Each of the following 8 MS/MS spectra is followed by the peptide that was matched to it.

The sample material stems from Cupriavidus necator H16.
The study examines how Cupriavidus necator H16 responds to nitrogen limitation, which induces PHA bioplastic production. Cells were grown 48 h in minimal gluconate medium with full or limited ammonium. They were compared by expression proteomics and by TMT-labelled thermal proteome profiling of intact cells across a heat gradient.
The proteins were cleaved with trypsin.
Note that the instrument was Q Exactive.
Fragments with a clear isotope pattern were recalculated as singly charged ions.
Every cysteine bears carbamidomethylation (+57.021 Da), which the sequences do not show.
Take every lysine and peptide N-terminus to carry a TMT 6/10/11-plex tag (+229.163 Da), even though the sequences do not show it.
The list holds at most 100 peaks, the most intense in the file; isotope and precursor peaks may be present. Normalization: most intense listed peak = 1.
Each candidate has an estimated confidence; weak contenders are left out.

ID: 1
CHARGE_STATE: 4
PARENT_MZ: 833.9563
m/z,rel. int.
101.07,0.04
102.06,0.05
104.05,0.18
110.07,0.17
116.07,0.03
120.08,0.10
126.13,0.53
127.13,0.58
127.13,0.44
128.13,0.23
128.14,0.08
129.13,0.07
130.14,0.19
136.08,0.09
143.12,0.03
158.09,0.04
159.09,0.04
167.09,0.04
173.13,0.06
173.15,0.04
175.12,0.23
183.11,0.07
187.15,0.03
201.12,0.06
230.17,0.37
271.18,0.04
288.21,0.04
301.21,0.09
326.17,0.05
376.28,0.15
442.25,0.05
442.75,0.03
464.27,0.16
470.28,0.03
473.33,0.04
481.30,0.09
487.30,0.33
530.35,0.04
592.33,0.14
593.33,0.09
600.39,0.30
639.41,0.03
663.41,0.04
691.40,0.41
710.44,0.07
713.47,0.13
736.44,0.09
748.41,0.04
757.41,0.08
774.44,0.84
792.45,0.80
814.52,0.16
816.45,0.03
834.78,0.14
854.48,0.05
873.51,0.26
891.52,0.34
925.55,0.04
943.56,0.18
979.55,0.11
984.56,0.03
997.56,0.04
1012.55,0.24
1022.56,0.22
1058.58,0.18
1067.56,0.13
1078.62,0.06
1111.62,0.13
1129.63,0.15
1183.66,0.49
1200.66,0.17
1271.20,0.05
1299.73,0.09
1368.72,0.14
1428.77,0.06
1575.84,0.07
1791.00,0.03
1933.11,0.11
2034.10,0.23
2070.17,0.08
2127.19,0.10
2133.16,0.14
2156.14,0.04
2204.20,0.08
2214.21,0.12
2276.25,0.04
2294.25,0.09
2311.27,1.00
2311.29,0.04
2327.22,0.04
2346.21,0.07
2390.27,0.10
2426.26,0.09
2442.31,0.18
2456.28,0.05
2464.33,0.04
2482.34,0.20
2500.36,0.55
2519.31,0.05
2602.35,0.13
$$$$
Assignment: AYQVTVMPSGHKFEVAADETILGAALR (very strong, 99%)
Mods: only the fixed ones
Chemical formula: C144[13C]8H244N36[15N]2O43S
Error: -1.3 ppm
Matched intensity: 77%
Bonds covered: 24 of 26
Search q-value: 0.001
Protein match: 2-Polyprenylphenol hydroxylase (H16_A3024, Q0K7C2)
Position in protein: 2-28
Measured neutral mass: 3331.796 Da
Marked peaks:
| m/z | ion |
|---|---|
| 2311.27 | y20 |
| 774.44 | b5-H2O |
| 792.45 | b5 |
| 127.13 | tag reporter |
| 126.13 | tag reporter |
| 127.13 | tag reporter |
| 691.40 | b4 |
| 230.17 | whole tag |
| 891.52 | b6 |
| 487.30 | y5 |
| 600.39 | y6 |
| 873.51 | b6-H2O |
| 128.13 | tag reporter |
| 2034.10 | b14 |
| 175.12 | y1 |
| 1022.56 | b7 |
| 130.14 | tag reporter |
| 1058.58 | y10 |
| 2442.31 | y21 |
| 943.56 | y9 |
| 104.05 | immonium M |
| 110.07 | immonium H |
| 1200.66 | y12 |
| 464.27 | b2 |
| 814.52 | y8 |
| 1129.63 | y11 |
| 2133.16 | b15 |
| 592.33 | b3 |
| 1111.62 | y11-H2O |
| 713.47 | y7 |
| 2602.35 | b20-H2O |
| 2214.21 | y19 |
| 1933.11 | y16 |
| 2390.27 | b18 |
| 2127.19 | y18 |
| 120.08 | immonium F |
| 1299.73 | y13 |
| 2294.25 | y20-NH3 |
| 593.33 | b3 isotope |
| 301.21 | b1 |
| 736.44 | int. PSGHK |
| 136.08 | immonium Y |
| 2204.20 | b16 |
| 128.14 | tag reporter |
| 2070.17 | y17 |
| 129.13 | tag reporter |
| 1575.84 | y15 |
| 183.11 | int. VT-H2O |
| 201.12 | int. VT |
| 1428.77 | y14 |
| 173.13 | int. VT-CO |
| 2519.31 | b19 |
| 1271.20 | y22++ |
| 102.06 | immonium E |
| 101.07 | immonium Q |
| 158.09 | y1-NH3 |
| 663.41 | a4 |
| 288.21 | y2 |
| 925.55 | y9-H2O |
| 271.18 | y2-NH3 |
| 470.28 | y5-NH3 |

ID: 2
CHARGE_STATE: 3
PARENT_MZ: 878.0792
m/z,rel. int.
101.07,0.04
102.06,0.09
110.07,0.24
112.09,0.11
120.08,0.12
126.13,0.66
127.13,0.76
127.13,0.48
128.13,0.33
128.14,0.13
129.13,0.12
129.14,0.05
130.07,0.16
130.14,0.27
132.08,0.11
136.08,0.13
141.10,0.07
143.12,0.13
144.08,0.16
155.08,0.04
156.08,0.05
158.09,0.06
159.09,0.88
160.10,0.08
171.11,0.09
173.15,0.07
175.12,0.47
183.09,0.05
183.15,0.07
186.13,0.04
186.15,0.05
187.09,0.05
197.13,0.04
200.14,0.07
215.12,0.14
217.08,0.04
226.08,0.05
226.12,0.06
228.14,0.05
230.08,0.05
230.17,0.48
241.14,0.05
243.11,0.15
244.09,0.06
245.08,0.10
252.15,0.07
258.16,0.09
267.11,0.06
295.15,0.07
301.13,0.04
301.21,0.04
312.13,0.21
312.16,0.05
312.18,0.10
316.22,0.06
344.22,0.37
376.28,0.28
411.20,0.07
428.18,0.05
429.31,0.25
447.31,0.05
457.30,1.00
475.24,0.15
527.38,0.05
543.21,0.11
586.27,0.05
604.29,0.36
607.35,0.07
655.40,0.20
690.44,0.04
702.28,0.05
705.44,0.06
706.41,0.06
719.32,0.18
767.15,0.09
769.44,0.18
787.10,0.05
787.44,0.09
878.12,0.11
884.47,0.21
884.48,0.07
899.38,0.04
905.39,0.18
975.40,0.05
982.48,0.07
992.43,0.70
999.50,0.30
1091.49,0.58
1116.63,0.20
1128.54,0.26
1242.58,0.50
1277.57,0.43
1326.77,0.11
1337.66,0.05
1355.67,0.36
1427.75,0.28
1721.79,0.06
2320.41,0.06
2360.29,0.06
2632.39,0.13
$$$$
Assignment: NLPTNDDENLWVSWDEYHR (very strong, 99%)
Mods: only the fixed ones
Chemical formula: C114[13C]4H167N30[15N]O38
Error: -1.3 ppm
Matched intensity: 75%
Bonds covered: 17 of 18
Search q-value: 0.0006
Protein match: Phosphoribosyltransferase (H16_A2353, Q0K973)
Position in protein: 2-20
Measured neutral mass: 2631.216 Da
Marked peaks:
| m/z | ion |
|---|---|
| 457.30 | b2 |
| 159.09 | immonium W |
| 127.13 | tag reporter |
| 992.43 | y7 |
| 126.13 | tag reporter |
| 1091.49 | y8 |
| 1242.58 | b9 |
| 127.13 | tag reporter |
| 230.17 | whole tag |
| 175.12 | y1 |
| 1277.57 | y9 |
| 344.22 | b1 |
| 1355.67 | b10 |
| 604.29 | y4 |
| 128.13 | tag reporter |
| 999.50 | b7 |
| 130.14 | tag reporter |
| 1128.54 | b8 |
| 429.31 | a2 |
| 110.07 | immonium H |
| 884.47 | b6 |
| 655.40 | b4 |
| 769.44 | b5 |
| 905.39 | y6 |
| 719.32 | y5 |
| 475.24 | y3 |
| 128.14 | tag reporter |
| 136.08 | immonium Y |
| 129.13 | tag reporter |
| 543.21 | int. PTNDD |
| 112.09 | immonium R-NH3 |
| 245.08 | int. DE |
| 312.18 | y2 |
| 102.06 | immonium E |
| 160.10 | immonium W isotope |
| 295.15 | y2-NH3 |
| 200.14 | int. NL-CO |
| 982.48 | b7-NH3 |
| 316.22 | a1 |
| 244.09 | int. EN |
| 158.09 | y1-NH3 |
| 230.08 | int. ND |
| 226.08 | int. EN-H2O |
| 975.40 | y7-NH3 |
| 428.18 | int. PTND |
| 586.27 | y4-H2O |
| 228.14 | int. NL |
| 129.14 | tag reporter |
| 702.28 | y5-NH3 |
| 1337.66 | b10-H2O |
| 301.13 | int. YH |
| 217.08 | int. DE-CO |

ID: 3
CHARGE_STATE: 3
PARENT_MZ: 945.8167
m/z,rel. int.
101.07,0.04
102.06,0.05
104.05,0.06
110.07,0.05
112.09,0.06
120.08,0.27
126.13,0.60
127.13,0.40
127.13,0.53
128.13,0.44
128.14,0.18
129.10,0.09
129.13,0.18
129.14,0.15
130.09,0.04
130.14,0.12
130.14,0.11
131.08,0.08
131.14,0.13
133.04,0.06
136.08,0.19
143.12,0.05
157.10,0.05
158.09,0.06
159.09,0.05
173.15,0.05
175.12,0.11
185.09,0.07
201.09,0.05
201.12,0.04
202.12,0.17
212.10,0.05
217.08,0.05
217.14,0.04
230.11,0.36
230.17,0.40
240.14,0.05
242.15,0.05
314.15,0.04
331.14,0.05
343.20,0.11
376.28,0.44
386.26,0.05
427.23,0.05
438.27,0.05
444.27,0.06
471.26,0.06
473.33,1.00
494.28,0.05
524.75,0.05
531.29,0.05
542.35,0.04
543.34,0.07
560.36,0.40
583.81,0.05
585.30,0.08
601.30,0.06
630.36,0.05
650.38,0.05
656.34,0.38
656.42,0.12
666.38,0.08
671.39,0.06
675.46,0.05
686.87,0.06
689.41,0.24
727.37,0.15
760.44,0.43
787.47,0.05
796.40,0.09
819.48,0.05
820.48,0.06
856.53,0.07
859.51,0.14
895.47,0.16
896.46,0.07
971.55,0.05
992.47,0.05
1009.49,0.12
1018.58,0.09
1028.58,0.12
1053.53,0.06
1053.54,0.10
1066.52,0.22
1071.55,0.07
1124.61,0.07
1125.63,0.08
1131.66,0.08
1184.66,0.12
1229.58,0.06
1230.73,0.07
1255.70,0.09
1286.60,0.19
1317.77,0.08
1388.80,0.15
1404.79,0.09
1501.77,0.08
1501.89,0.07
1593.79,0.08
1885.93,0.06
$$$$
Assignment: AHLDNNDGYGFFAGVGDLIVTGPTR (very strong, 99%)
Mods: only the fixed ones
Chemical formula: C124[13C]4H192N33[15N]O39
Error: +3.3 ppm
Matched intensity: 41%
Bonds covered: 14 of 24
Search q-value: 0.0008
Protein match: Glycerate kinase (ttuD1, Q0K5R2)
Position in protein: 404-428
Measured neutral mass: 2834.428 Da
Marked peaks:
| m/z | ion |
|---|---|
| 126.13 | tag reporter |
| 127.13 | tag reporter |
| 128.13 | tag reporter |
| 230.17 | whole tag |
| 127.13 | tag reporter |
| 120.08 | immonium F |
| 1066.52 | b8 |
| 1286.60 | b10 |
| 136.08 | immonium Y |
| 129.13 | tag reporter |
| 128.14 | tag reporter |
| 129.14 | tag reporter |
| 131.14 | tag reporter |
| 130.14 | tag reporter |
| 1009.49 | b7 |
| 1184.66 | y12 |
| 1028.58 | y10 |
| 175.12 | y1 |
| 130.14 | tag reporter |
| 1255.70 | y13 |
| 666.38 | b4 |
| 856.53 | y8 |
| 112.09 | immonium R-NH3 |
| 1229.58 | b9 |
| 158.09 | y1-NH3 |
| 110.07 | immonium H |
| 992.47 | b7-NH3 |
| 531.29 | y5 |
| 971.55 | y9 |
| 524.75 | b8-H2O++ |
| 438.27 | b2 |
| 630.36 | y6 |

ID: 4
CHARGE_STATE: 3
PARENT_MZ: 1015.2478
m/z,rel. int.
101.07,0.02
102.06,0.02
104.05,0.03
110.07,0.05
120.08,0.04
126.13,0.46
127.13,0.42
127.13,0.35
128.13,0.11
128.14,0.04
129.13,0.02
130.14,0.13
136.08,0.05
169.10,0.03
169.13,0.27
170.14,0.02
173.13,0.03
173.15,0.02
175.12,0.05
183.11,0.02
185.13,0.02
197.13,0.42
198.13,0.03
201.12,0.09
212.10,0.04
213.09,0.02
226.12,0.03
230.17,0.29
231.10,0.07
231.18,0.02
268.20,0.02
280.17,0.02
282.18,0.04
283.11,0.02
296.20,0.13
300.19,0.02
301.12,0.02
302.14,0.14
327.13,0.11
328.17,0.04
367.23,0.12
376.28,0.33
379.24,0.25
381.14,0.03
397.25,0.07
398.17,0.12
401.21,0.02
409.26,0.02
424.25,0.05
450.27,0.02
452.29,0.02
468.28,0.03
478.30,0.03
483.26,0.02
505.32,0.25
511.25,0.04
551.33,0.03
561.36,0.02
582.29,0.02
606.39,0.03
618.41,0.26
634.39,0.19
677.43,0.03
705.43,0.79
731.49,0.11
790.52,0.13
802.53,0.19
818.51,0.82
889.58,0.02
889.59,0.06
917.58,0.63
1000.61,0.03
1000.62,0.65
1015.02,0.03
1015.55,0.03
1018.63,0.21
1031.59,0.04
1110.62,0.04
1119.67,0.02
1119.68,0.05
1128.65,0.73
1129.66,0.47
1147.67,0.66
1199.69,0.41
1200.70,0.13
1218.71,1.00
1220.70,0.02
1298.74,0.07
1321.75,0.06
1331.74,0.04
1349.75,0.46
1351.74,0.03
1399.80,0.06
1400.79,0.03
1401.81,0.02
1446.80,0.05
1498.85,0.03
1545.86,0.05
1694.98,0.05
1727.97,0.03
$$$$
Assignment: HGPLALVTEAMPVVTVAPNDALLEK (very strong, 99%)
Mods: only the fixed ones
Chemical formula: C132[13C]8H233N31[15N]2O39S
Error: +0.7 ppm
Matched intensity: 87%
Bonds covered: 21 of 24
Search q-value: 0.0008
Protein match: Glutamine--fructose-6-phosphate aminotransferase [isomerizing] (glmS, Q0KF06)
Position in protein: 508-532
Measured neutral mass: 3042.722 Da
Marked peaks:
| m/z | ion |
|---|---|
| 1218.71 | b10 |
| 818.51 | b6 |
| 705.43 | b5 |
| 1128.65 | y8 |
| 1147.67 | b9 |
| 917.58 | b7 |
| 1129.66 | y8 isotope |
| 1349.75 | b11 |
| 126.13 | tag reporter |
| 127.13 | tag reporter |
| 197.13 | int. PV |
| 1199.69 | y9 |
| 127.13 | tag reporter |
| 376.28 | y1 |
| 230.17 | whole tag |
| 169.13 | int. PV-CO |
| 618.41 | y3 |
| 505.32 | y2 |
| 1018.63 | b8 |
| 802.53 | y5 |
| 634.39 | b4 |
| 302.14 | int. TEA |
| 790.52 | a6 |
| 296.20 | int. PVV |
| 1200.70 | y9 isotope |
| 130.14 | tag reporter |
| 398.17 | int. APND |
| 367.23 | b1 |
| 128.13 | tag reporter |
| 327.13 | int. PND |
| 731.49 | y4 |
| 201.12 | int. VT |
| 231.10 | int. TE |
| 397.25 | int. PVVT |
| 1321.75 | a11 |
| 1399.80 | y11 |
| 889.59 | a7 |
| 1446.80 | b12 |
| 424.25 | b2 |
| 110.07 | immonium H |
| 1545.86 | b13 |
| 1119.68 | a9 |
| 212.10 | int. PN |
| 1331.74 | b11-H2O |
| 1031.59 | y7 |
| 328.17 | int. MPV |
| 282.18 | int. PLA |
| 511.25 | int. PNDAL |
| 128.14 | tag reporter |
| 198.13 | int. PV isotope |
| 1000.61 | b8-H2O |
| 606.39 | a4 |
| 677.43 | a5 |
| 173.13 | int. VT-CO |
| 104.05 | immonium M |
| 169.10 | int. AP |
| 1727.97 | b15-H2O |
| 129.13 | tag reporter |
| 450.27 | y6-H2O++ |
| 102.06 | immonium E |
| 170.14 | int. PV-CO isotope |
| 401.21 | int. VTEA |
| 301.12 | int. NDA |
| 213.09 | int. TE-H2O |
| 183.11 | int. VT-H2O |
| 300.19 | int. VVT |
| 231.18 | whole tag isotope |
| 185.13 | int. LA |

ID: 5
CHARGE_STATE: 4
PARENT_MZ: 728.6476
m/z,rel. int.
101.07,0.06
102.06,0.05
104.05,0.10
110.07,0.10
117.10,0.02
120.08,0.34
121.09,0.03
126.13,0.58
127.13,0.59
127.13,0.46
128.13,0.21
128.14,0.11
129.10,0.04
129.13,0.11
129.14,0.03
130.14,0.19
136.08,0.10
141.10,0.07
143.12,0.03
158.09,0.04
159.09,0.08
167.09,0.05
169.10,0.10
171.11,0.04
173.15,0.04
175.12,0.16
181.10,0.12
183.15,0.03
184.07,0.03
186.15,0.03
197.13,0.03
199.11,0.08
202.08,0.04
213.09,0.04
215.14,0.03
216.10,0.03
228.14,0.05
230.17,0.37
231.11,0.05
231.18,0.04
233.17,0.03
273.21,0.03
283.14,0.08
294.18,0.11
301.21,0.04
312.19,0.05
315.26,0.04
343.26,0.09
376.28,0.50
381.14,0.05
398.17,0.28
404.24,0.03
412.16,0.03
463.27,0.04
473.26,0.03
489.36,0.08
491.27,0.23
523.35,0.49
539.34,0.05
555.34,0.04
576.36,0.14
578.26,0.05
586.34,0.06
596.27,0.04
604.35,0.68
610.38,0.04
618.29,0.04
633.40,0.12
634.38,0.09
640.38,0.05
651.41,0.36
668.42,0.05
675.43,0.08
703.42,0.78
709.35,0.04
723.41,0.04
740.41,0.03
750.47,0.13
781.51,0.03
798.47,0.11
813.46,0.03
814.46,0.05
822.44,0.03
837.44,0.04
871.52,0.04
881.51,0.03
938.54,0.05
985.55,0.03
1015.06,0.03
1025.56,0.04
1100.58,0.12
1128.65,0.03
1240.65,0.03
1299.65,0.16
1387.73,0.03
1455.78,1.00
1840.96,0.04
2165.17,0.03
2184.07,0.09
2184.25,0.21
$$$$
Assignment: SSSLVPANDPTLLFTNSGMVQFK (very strong, 99%)
Mods: only the fixed ones
Chemical formula: C125[13C]8H213N29[15N]2O39S
Error: +1.6 ppm
Matched intensity: 71%
Bonds covered: 16 of 22
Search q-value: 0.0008
Protein match: Alanine--tRNA ligase (alaS, Q0K823)
Position in protein: 24-46
Measured neutral mass: 2910.561 Da
Marked peaks:
| m/z | ion |
|---|---|
| 703.42 | b5 |
| 604.35 | b4 |
| 127.13 | tag reporter |
| 126.13 | tag reporter |
| 376.28 | y1 |
| 523.35 | y2 |
| 127.13 | tag reporter |
| 230.17 | whole tag |
| 651.41 | y3 |
| 120.08 | immonium F |
| 398.17 | int. PAND |
| 491.27 | b3 |
| 128.13 | tag reporter |
| 130.14 | tag reporter |
| 576.36 | a4 |
| 750.47 | y4 |
| 633.40 | y3-H2O |
| 181.10 | int. PT-H2O |
| 1100.58 | b9 |
| 294.18 | int. PTL-H2O |
| 128.14 | tag reporter |
| 129.13 | tag reporter |
| 169.10 | int. PA |
| 104.05 | immonium M |
| 634.38 | y3-NH3 |
| 199.11 | int. PT |
| 283.14 | int. PAN |
| 675.43 | a5 |
| 141.10 | int. PA-CO |
| 101.07 | immonium Q |
| 586.34 | b4-H2O |
| 228.14 | int. VQ |
| 938.54 | y6 |
| 312.19 | int. PTL |
| 871.52 | b7 |
| 171.11 | int. PT-CO |
| 1025.56 | y7 |
| 231.18 | whole tag isotope |
| 213.09 | int. DP |
| 596.27 | int. PANDPT |
| 202.08 | int. NS |
| 463.27 | a3 |
| 197.13 | int. VP |
| 881.51 | y5 |
| 129.14 | tag reporter |
| 1240.65 | y9 |
| 404.24 | b2 |
| 1387.73 | y10 |
| 216.10 | int. TN |
| 473.26 | b3-H2O |
| 985.55 | b8 |
| 121.09 | immonium F isotope |
| 184.07 | int. NS-H2O |
| 215.14 | int. TL |

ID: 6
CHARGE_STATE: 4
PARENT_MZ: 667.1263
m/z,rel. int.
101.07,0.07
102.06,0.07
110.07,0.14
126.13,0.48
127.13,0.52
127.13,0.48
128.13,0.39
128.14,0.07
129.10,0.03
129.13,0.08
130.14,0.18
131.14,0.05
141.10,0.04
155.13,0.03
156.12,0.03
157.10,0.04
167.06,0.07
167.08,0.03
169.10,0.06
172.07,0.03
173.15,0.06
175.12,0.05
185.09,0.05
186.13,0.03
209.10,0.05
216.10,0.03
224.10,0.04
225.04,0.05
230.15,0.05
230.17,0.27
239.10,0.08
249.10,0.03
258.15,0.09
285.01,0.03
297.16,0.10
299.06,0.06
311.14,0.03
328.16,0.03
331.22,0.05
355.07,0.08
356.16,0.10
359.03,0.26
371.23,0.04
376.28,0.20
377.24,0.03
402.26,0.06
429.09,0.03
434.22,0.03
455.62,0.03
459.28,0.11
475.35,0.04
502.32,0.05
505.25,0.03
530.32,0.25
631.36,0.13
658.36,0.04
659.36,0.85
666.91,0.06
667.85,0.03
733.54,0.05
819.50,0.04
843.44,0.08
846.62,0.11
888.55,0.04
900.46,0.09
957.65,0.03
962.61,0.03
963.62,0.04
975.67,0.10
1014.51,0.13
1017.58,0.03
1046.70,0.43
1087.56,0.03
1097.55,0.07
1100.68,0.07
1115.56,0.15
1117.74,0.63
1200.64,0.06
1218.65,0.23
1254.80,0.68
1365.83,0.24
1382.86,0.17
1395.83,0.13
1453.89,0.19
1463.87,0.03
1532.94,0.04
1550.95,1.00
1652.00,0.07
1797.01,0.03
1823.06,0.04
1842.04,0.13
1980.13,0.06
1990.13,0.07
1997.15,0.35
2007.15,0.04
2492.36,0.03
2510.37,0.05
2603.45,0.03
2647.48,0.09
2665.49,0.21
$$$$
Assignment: TAGAEPSGNTPAQHAAEIKK (very strong, 99%)
Mods: only the fixed ones
Chemical formula: C107[13C]12H196N29[15N]3O36
Error: -1.6 ppm
Matched intensity: 77%
Bonds covered: 18 of 19
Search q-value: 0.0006
Protein match: Probable extra-cytoplasmic solute receptor (H16_A0592, Q0KE31)
Position in protein: 285-304
Measured neutral mass: 2664.476 Da
Marked peaks:
| m/z | ion |
|---|---|
| 1550.95 | y10 |
| 659.36 | b5 |
| 1254.80 | y7 |
| 1117.74 | y6 |
| 127.13 | tag reporter |
| 126.13 | tag reporter |
| 127.13 | tag reporter |
| 1046.70 | y5 |
| 128.13 | tag reporter |
| 230.17 | whole tag |
| 530.32 | b4 |
| 1365.83 | y8-NH3 |
| 2665.49 | precursor |
| 376.28 | y1 |
| 1453.89 | y9 |
| 130.14 | tag reporter |
| 1382.86 | y8 |
| 1115.56 | b10 |
| 110.07 | immonium H |
| 1014.51 | b9 |
| 631.36 | a5 |
| 846.62 | y3 |
| 459.28 | b3 |
| 356.16 | int. PSGN |
| 297.16 | int. PAQ |
| 975.67 | y4 |
| 900.46 | b8 |
| 129.13 | tag reporter |
| 843.44 | b7 |
| 1990.13 | y15-NH3 |
| 102.06 | immonium E |
| 1097.55 | b10-H2O |
| 101.07 | immonium Q |
| 1652.00 | y11 |
| 128.14 | tag reporter |
| 402.26 | b2 |
| 169.10 | int. PA |
| 502.32 | a4 |
| 185.09 | int. PS |
| 331.22 | b1 |
| 209.10 | int. HA |
| 131.14 | tag reporter |
| 733.54 | y2 |
| 1532.94 | y10-H2O |
| 2007.15 | y15 |
| 141.10 | int. PA-CO |
| 1823.06 | y13 |
| 157.10 | int. PS-CO |
| 216.10 | int. NT |
| 505.25 | int. PAQHA |
| 1087.56 | a10 |
| 434.22 | int. PAQH |
| 957.65 | y4-H2O |
| 167.08 | int. PS-H2O |
| 172.07 | int. GN |

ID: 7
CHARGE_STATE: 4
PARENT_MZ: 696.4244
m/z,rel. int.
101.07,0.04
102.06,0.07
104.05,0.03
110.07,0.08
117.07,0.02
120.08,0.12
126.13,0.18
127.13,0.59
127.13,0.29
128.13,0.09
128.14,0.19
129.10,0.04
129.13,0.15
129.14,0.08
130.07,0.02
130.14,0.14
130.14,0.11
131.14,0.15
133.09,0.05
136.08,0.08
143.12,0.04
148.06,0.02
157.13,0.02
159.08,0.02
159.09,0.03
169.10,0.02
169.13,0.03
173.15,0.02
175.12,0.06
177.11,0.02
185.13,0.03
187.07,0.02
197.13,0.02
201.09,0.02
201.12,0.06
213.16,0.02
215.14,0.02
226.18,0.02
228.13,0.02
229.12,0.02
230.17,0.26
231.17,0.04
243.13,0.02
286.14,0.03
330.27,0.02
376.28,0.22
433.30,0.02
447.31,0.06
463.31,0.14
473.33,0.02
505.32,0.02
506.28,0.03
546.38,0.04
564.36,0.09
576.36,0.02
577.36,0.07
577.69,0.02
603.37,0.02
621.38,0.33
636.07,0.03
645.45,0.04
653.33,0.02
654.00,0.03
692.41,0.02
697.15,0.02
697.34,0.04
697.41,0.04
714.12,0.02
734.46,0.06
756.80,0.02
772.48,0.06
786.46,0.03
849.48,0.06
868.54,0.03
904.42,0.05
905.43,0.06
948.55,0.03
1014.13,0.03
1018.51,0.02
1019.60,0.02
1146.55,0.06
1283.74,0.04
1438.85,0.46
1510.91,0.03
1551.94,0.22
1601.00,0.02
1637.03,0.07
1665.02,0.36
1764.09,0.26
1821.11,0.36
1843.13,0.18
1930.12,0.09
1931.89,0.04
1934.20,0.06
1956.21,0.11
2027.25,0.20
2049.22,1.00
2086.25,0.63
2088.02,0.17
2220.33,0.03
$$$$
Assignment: SKEYKDLLVGLDIGTSK (very strong, 99%)
Mods: only the fixed ones
Chemical formula: C115[13C]16H220N24[15N]4O36
Error: +0.8 ppm
Matched intensity: 66%
Bonds covered: 11 of 16
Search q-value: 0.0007
Protein match: Cell division protein FtsA (ftsA, Q0K6M8)
Position in protein: 2-18
Measured neutral mass: 2781.668 Da
Marked peaks:
| m/z | ion |
|---|---|
| 2049.22 | b12 |
| 127.13 | tag reporter |
| 1438.85 | b6 |
| 1821.11 | b10 |
| 1665.02 | b8 |
| 621.38 | y4 |
| 127.13 | tag reporter |
| 230.17 | whole tag |
| 1764.09 | b9 |
| 376.28 | y1 |
| 1551.94 | b7 |
| 128.14 | tag reporter |
| 126.13 | tag reporter |
| 131.14 | tag reporter |
| 129.13 | tag reporter |
| 130.14 | tag reporter |
| 463.31 | y2 |
| 130.14 | tag reporter |
| 564.36 | y3 |
| 128.13 | tag reporter |
| 129.14 | tag reporter |
| 136.08 | immonium Y |
| 1637.03 | a8 |
| 102.06 | immonium E |
| 849.48 | y6 |
| 1934.20 | b11 |
| 734.46 | y5 |
| 201.12 | int. DL-CO |
| 231.17 | whole tag isotope |
| 948.55 | b4-H2O |
| 286.14 | int. GLD |
| 603.37 | y4-H2O |
| 229.12 | int. DL |
| 159.08 | int. GT |
| 1019.60 | y8 |
| 213.16 | int. LV |

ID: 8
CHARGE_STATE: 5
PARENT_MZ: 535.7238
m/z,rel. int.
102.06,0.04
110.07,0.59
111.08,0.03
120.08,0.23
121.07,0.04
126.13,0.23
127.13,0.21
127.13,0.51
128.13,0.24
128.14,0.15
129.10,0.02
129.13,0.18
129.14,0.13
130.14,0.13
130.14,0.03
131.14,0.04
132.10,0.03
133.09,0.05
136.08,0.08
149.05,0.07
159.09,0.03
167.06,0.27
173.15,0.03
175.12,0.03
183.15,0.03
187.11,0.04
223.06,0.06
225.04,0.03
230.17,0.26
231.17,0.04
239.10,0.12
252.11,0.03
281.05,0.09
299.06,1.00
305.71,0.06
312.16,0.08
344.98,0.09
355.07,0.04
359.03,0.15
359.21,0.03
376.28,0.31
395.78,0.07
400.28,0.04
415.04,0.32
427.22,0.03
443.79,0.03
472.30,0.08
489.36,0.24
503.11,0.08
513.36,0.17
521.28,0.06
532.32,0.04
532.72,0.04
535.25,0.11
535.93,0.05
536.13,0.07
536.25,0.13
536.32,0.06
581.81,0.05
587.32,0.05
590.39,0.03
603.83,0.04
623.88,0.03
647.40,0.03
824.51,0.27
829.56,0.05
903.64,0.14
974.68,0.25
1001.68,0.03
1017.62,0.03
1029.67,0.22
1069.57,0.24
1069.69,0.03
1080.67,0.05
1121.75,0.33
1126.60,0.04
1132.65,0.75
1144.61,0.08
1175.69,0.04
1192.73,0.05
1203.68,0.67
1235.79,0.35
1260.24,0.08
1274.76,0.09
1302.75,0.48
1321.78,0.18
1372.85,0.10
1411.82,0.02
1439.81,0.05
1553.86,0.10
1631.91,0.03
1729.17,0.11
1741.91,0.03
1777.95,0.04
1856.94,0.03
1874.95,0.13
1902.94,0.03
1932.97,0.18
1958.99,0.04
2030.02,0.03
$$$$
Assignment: LKEGMDAVHNFALKGK (very strong, 99%)
Mods: only the fixed ones
Chemical formula: C110[13C]16H208N26[15N]4O30S
Error: +0.5 ppm
Matched intensity: 53%
Bonds covered: 12 of 15
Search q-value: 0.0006
Protein match: Cytochrome c5 family protein (H16_A3614, Q0K5Q0)
Position in protein: 254-269
Measured neutral mass: 2673.583 Da
Marked peaks:
| m/z | ion |
|---|---|
| 1132.65 | b6 |
| 1203.68 | b7 |
| 110.07 | immonium H |
| 127.13 | tag reporter |
| 1302.75 | b8 |
| 1235.79 | y7 |
| 1121.75 | y6 |
| 376.28 | y1 |
| 230.17 | whole tag |
| 974.68 | y5 |
| 128.13 | tag reporter |
| 126.13 | tag reporter |
| 120.08 | immonium F |
| 127.13 | tag reporter |
| 129.13 | tag reporter |
| 128.14 | tag reporter |
| 903.64 | y4 |
| 129.14 | tag reporter |
| 130.14 | tag reporter |
| 1553.86 | b10 |
| 1372.85 | y8 |
| 1274.76 | a8 |
| 395.78 | y3++ |
| 829.56 | b3 |
| 1439.81 | b9 |
| 532.32 | precursor-NH3^5 |
| 1175.69 | a7 |
| 131.14 | tag reporter |
| 102.06 | immonium E |
| 231.17 | whole tag isotope |
| 130.14 | tag reporter |
| 443.79 | b4++ |
| 111.08 | immonium H isotope |
| 1017.62 | b5 |
| 252.11 | int. HN |
| 1411.82 | a9 |